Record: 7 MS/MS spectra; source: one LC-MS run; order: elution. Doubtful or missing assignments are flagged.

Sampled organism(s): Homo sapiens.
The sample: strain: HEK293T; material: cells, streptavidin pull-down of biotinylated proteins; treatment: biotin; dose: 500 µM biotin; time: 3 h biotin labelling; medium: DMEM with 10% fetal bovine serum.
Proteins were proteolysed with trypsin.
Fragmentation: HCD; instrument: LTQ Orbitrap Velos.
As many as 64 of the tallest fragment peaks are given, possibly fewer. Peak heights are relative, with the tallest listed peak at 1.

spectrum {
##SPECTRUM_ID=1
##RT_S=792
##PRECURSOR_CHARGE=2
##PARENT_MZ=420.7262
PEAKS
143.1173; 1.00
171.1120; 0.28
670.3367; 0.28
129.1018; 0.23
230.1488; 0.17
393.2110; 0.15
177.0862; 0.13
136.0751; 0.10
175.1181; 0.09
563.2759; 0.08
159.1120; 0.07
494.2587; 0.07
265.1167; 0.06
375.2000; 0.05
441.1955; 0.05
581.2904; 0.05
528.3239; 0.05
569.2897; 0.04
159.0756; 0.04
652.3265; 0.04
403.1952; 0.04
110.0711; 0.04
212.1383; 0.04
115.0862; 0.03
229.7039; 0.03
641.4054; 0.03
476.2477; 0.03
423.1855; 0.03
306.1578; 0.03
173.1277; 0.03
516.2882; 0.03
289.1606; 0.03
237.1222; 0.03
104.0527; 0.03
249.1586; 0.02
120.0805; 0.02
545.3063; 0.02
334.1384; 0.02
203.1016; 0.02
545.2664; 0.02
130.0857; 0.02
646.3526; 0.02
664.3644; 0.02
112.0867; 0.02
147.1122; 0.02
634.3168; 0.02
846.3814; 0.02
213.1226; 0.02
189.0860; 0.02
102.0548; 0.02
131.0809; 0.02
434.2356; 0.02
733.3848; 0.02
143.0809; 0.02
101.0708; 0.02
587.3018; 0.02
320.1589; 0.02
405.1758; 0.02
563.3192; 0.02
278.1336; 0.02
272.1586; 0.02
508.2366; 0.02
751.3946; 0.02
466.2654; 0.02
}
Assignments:
- 136.0751: Y immonium
- 143.1173: a2
- 159.0756: y2-H2O
- 171.1120: b2
- 177.0862: y2
- 189.0860: internal TS
- 212.1383: internal TK-H2O
- 230.1488: internal TK
- 237.1222: internal YT-CO
- 265.1167: internal YT
- 272.1586: b3
- 278.1336: y3
- 375.2000: internal TKY-H2O
- 393.2110: internal TKY
- 423.1855: y4-H2O
- 441.1955: y4
- 494.2587: internal TKYT
- 545.3063: b5-H2O
- 563.3192: b5
- 569.2897: y5
- 646.3526: b6-H2O
- 652.3265: y6-H2O
- 664.3644: b6
- 670.3367: y6
- 733.3848: b7-H2O
- 751.3946: b7
Possible identities:
* AVTKYTSA (99%)
Modifications: none | Peptide ends: one end was not made by the enzyme

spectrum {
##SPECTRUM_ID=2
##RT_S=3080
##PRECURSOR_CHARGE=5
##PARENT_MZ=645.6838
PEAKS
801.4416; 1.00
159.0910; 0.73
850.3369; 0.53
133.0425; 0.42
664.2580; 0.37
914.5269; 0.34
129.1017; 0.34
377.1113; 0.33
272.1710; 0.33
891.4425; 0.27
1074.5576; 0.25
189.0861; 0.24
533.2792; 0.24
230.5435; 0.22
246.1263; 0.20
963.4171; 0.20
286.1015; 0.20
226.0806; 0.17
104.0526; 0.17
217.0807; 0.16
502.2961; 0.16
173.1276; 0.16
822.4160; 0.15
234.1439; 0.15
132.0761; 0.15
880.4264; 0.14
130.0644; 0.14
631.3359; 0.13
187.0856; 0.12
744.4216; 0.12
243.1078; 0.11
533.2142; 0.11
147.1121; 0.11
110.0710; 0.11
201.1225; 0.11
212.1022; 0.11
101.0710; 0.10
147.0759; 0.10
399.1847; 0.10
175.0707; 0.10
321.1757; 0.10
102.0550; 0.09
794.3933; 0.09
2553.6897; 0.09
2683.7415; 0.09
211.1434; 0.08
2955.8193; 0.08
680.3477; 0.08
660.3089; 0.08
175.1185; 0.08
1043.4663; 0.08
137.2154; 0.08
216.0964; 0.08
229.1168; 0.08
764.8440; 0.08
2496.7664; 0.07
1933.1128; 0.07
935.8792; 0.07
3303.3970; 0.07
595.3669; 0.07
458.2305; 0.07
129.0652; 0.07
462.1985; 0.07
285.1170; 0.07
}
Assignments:
- 101.0710: Q immonium
- 102.0550: E immonium
- 104.0526: M immonium
- 110.0710: H immonium
- 129.1017: y1-H2O
- 147.1121: y1
- 159.0910: W immonium
- 234.1439: y2
- 321.1757: y3
- 458.2305: y4
- 533.2142: b5
- 664.2580: b6
- 764.8440: y14^2+
- 822.4160: y7
- 850.3369: b7
- 963.4171: b8
Possible identities:
* KSDSDMWINQSSSLDSSTSSQEHLNHSSK with an M+2 precursor (45%)
* KSDSDMWIN[Deamidated]QSSSLDSSTSSQEHLNHSSK with an M+1 precursor (30%)
* KSDSDMWINQ[Deamidated]SSSLDSSTSSQEHLNHSSK with an M+1 precursor (10%)
The extra dalton could be deamidation or an isotope peak.
Protein's organism: Homo sapiens

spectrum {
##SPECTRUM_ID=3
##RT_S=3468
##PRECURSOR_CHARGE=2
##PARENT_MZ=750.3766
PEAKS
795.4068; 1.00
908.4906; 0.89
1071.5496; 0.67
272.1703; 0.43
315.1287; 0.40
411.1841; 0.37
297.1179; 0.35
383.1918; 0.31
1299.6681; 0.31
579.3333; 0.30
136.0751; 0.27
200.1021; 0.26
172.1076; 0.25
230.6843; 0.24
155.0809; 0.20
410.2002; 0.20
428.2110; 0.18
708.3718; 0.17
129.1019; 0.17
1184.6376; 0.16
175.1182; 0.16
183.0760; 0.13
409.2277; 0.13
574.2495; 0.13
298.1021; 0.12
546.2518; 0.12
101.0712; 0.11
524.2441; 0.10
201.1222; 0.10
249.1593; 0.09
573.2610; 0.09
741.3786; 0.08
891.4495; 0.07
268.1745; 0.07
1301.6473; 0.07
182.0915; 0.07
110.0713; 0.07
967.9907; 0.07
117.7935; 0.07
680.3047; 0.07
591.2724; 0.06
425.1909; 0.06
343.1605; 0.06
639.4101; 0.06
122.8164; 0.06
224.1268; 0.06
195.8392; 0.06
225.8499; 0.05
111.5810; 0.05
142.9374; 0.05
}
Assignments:
- 101.0712: a1
- 110.0713: H immonium
- 136.0751: Y immonium
- 172.1076: a2
- 175.1182: y1
- 182.0915: b2-H2O
- 183.0760: b2-NH3
- 200.1021: b2
- 201.1222: internal IS
- 272.1703: y2
- 297.1179: b3-H2O
- 298.1021: b3-NH3
- 315.1287: b3
- 409.2277: y3
- 410.2002: b4-H2O
- 411.1841: b4-NH3
- 428.2110: b4
- 573.2610: b5-H2O
- 574.2495: b5-NH3
- 579.3333: y5
- 591.2724: b5
- 708.3718: y6
- 795.4068: y7
- 908.4906: y8
- 1071.5496: y9
- 1184.6376: y10
- 1299.6681: y11
Possible identities:
* QADLYISEGLHPR with an M+1 precursor (40%)
* anything else (60%)

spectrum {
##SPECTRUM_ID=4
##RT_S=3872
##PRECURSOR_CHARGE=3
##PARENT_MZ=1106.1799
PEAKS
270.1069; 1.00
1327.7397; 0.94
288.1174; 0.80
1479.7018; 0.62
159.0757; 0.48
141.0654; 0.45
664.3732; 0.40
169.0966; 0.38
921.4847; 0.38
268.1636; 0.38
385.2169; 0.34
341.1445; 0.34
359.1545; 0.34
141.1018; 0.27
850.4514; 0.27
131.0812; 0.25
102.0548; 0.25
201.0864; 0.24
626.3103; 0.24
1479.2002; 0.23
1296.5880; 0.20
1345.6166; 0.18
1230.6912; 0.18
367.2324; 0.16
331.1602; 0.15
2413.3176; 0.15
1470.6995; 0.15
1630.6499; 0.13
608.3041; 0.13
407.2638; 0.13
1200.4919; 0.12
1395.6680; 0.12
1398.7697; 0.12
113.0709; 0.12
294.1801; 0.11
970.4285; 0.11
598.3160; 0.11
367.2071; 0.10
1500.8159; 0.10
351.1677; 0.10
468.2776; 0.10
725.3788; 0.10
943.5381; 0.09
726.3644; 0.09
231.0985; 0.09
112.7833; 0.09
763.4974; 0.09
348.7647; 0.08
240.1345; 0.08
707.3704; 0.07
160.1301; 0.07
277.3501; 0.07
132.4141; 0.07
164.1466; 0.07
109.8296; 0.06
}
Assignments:
- 102.0548: E immonium
- 131.0812: a2
- 141.0654: b2-H2O
- 141.1018: internal AP-CO
- 159.0757: b2
- 169.0966: internal AP
- 201.0864: internal EA
- 231.0985: internal TE
- 240.1345: internal APA
- 268.1636: internal PAV
- 270.1069: b3-H2O
- 288.1174: b3
- 294.1801: internal PPV
- 331.1602: a4
- 341.1445: b4-H2O
- 359.1545: b4
- 367.2071: y3-H2O
- 367.2324: internal PAVV
- 385.2169: y3
- 407.2638: internal PPVI
- 468.2776: internal PAVVT
- 598.3160: a7
- 608.3041: b7-H2O
- 626.3103: b7
- 664.3732: y12^2+
- 707.3704: b8-H2O
- 725.3788: b8
- 850.4514: y7
- 921.4847: y8
- 1230.6912: y11
- 1327.7397: y12
- 1345.6166: y24^2+
- 1398.7697: y13
- 1479.2002: y27^2+
- 1479.7018: y27^2+ iso1
Possible identities:
* GTEAPAVVTEEEDDDEETAPPVIAPRPDHTK with an M+1 precursor (35%)
* anything else (65%)

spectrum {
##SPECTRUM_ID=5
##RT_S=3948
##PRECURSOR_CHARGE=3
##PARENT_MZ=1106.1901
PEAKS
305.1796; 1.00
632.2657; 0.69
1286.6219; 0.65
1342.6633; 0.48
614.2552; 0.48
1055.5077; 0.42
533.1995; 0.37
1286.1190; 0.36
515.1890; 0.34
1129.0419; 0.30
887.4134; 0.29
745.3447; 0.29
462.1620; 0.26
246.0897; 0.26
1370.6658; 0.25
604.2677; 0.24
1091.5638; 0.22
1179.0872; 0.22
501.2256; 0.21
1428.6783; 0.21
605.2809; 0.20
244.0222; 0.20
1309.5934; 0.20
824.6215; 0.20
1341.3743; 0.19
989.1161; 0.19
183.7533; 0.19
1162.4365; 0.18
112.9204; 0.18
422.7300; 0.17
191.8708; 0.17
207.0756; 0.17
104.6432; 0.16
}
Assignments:
- 246.0897: b3
- 305.1796: y3
- 462.1620: b5
- 515.1890: b6-H2O
- 533.1995: b6
- 604.2677: a7
- 605.2809: y6
- 614.2552: b7-H2O
- 632.2657: b7
- 745.3447: b8
- 887.4134: y9
- 1055.5077: y11
- 1129.0419: y25^2+
- 1286.1190: y28^2+
- 1286.6219: y28^2+ iso1
- 1342.6633: y29^2+
Possible identities:
* MGGTDAVITNVSGSVSSAGRPASASPAPNANADGTK with an M+1 precursor (40%)
* anything else (60%)

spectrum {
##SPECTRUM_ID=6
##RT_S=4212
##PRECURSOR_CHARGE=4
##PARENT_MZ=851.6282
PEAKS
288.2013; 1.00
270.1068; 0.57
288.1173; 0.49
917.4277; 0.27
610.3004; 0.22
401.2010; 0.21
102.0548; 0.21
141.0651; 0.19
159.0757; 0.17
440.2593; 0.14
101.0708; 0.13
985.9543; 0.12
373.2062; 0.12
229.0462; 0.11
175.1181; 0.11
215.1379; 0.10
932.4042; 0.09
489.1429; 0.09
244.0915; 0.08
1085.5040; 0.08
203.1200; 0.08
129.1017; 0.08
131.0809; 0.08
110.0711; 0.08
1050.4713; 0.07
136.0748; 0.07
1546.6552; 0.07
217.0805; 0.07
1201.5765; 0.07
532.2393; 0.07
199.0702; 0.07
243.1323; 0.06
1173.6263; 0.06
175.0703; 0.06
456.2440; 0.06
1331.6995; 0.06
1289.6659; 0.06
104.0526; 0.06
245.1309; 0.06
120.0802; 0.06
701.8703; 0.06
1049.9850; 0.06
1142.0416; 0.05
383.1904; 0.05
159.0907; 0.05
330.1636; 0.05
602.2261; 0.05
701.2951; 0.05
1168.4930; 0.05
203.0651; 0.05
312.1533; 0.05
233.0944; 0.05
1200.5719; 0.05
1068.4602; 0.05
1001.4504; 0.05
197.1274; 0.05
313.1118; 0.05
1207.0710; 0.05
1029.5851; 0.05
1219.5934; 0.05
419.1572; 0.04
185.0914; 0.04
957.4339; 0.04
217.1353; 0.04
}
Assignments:
- 101.0708: Q immonium
- 102.0548: E immonium
- 110.0711: H immonium
- 120.0802: F immonium
- 175.0703: a2
- 175.1181: y1
- 203.0651: b2
- 313.1118: b3-H2O
- 440.2593: y4
- 701.8703: y15^2+
- 1029.5851: y10
- 1173.6263: y12
- 1331.6995: y14
Possible identities:
* DSQDASAEQSDHDDEVASLASASGGFGTKVPAPR with an M+1 precursor (45%)
* DSQDASAEQ[Deamidated]SDHDDEVASLASASGGFGTKVPAPR (10%)
* anything else (45%)
The extra dalton could be deamidation or an isotope peak.

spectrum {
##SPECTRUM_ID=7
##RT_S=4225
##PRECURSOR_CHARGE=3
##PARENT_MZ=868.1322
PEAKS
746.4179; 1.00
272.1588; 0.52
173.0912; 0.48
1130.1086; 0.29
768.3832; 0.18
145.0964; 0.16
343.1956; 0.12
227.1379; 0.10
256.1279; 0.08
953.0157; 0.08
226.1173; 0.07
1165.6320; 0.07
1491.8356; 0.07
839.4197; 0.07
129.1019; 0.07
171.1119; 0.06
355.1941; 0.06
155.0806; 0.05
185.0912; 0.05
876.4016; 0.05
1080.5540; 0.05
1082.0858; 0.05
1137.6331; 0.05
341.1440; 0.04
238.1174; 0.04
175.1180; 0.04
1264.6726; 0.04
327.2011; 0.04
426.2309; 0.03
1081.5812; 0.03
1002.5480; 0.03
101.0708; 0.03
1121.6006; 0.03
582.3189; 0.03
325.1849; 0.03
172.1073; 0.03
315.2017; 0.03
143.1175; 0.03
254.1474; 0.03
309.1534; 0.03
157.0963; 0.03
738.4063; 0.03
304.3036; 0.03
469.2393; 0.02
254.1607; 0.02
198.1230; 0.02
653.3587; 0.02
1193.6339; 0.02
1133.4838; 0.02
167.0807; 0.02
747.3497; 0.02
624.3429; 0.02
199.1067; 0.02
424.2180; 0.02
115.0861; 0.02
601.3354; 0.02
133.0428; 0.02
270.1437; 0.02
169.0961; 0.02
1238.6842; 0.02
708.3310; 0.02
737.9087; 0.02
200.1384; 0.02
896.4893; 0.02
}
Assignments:
- 143.1175: internal AV-CO
- 145.0964: a2
- 155.0806: b2-H2O
- 157.0963: internal PS-CO
- 167.0807: internal PS-H2O
- 169.0961: internal AP
- 171.1119: internal AV
- 173.0912: b2
- 175.1180: y1
- 185.0912: internal PS
- 199.1067: internal TP
- 238.1174: internal APS-H2O
- 254.1474: b3-H2O
- 254.1607: internal PR
- 256.1279: internal APS
- 270.1437: internal PTA
- 272.1588: b3
- 315.2017: a4
- 325.1849: b4-H2O
- 327.2011: internal VNL
- 343.1956: b4
- 355.1941: internal VAPS
- 469.2393: internal PSAVN
- 582.3189: internal PSAVNL
- 601.3354: y6
- 624.3429: internal PRTPTA
- 737.9087: y15-NH3^2+
- 738.4063: y15-NH3^2+ iso1
- 746.4179: y15^2+
- 953.0157: y19^2+
- 1002.5480: y20^2+
- 1081.5812: y22^2+
- 1082.0858: y22^2+ iso1
- 1121.6006: y23-NH3^2+
- 1130.1086: y23^2+
- 1137.6331: y12
- 1165.6320: y24^2+
- 1238.6842: y13
- 1491.8356: y15
Possible identities:
* TAVAPSAVNLADPRTPTAPAVNLAGAR with an M+1 precursor (90%)
Modifications: none | Protein's organism: Homo sapiens